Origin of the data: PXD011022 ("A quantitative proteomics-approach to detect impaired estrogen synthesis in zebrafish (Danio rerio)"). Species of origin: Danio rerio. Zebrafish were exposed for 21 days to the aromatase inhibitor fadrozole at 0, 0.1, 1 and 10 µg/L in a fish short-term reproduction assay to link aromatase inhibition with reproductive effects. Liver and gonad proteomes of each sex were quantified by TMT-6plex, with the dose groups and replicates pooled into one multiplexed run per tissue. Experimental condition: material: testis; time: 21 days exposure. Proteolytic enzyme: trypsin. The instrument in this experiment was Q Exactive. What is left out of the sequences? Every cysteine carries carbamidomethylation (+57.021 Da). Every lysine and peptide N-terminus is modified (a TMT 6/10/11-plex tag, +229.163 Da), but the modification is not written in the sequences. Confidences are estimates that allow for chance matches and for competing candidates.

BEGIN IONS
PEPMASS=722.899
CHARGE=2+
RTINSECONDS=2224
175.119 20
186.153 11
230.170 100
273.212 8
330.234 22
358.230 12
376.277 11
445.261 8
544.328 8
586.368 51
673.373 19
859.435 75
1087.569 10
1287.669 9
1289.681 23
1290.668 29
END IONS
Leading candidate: QSVEADIANLR
Posterior probability: 99%
Also possible: none
Modified residues: only the fixed ones
Formula: C58[13C]4H106N17[15N]O21
Intensity explained: 78%
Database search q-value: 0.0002
Source protein: Keratin 94 (krt94, Q05AL9)
Residues: 193-203
Residues whose order the peaks leave open: A5-D6, I7-L10
Interpreted peaks: {"y1 +R": 175.119, "y5": 586.368, "y10": 1087.569, "b1 +Q": 358.230, "b2 +S": 445.261, "b3 +V": 544.328, "b4 +E": 673.373, "b6 +AD": 859.435, "a1": 330.234, "cleaved tag": 230.170}